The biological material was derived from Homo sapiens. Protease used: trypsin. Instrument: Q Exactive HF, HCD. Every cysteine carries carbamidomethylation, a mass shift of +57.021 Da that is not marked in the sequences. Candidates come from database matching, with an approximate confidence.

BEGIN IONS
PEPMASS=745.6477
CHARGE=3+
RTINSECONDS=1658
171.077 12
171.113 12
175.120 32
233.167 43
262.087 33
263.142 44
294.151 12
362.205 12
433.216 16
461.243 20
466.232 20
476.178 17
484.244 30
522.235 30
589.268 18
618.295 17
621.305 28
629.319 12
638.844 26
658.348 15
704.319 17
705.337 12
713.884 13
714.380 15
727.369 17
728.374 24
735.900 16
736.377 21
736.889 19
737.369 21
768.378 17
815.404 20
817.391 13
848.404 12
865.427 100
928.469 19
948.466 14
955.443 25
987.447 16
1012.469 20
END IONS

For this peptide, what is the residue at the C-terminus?
Lysine [K].

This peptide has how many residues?
The peptide is 18 residues long.

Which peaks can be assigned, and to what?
{"y3 +SQK": 362.205, "y4 +C": 522.235, "y5 +V": 621.305, "y6 +F": 768.378, "y7 +P": 865.427, "y7 2+": 433.216, "y8 +M[Oxidation]": 1012.469, "b2 +TC": 262.087, "b4 +VD": 476.178, "b5 +I": 589.268, "y7-NH3": 848.404, "y8-CH4SO": 948.466}

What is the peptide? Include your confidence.
TCVDIDECTEM[Oxidation]PFVCSQK
Posterior probability: 0.99

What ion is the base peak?
At m/z 865.427 the ion is y7, which denotes the last 7 residues (PFVCSQK), charge 1+.

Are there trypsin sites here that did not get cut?
Zero missed sites.